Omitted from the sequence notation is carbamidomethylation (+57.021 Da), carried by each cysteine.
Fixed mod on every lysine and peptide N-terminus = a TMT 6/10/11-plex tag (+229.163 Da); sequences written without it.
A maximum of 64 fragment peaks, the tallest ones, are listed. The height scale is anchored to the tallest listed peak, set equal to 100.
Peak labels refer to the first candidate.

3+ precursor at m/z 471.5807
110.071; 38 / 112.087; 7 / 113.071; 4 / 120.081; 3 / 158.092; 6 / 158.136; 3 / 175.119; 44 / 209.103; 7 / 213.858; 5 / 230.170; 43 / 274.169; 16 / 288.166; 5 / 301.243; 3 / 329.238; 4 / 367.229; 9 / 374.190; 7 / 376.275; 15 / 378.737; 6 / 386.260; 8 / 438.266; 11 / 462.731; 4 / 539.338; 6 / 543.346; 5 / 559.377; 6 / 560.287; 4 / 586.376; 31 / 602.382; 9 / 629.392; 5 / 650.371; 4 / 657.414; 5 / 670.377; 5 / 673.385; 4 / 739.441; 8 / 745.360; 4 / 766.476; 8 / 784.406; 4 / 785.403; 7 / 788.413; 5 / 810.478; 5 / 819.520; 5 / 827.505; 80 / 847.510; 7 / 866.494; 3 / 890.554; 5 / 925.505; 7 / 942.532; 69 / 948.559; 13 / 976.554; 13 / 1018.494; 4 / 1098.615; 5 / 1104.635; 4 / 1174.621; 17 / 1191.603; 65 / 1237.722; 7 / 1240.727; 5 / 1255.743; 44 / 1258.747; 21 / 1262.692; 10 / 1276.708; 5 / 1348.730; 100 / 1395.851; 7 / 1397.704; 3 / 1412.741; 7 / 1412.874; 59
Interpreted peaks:
175.12: y1
847.51: b3
976.55: b4
158.09: y1-17
1174.62: b6-64
819.52: a3
948.56: a4
112.09: R-17 immonium
230.17: intact tag
Match: MKEEM(ox)DR
Chance of being right: 0.90
Modifications: oxidation on M5
Molecular formula: C52[13C]8H103N13[15N]2O19S2
Calculated mass: 1411.7205 Da
Matched intensity: 16%
Bonds covered: 3 of 6
Source protein: Tumor susceptibility gene 101 protein (TSG101, Q99816)
Residues: 242-248
Organism: Homo sapiens
Neutral mass: 1411.720 Da

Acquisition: The origin of the sample is Homo sapiens. Recorded for this sample: material: esophageal biopsy; multiplexed: Barrett's esophagus, paired adjacent normal and non-Barrett's control biopsies. Enzyme used for proteolysis: trypsin. MS/MS acquired on Q Exactive HF-X. The software merged each recognised isotope cluster into one peak at charge 1.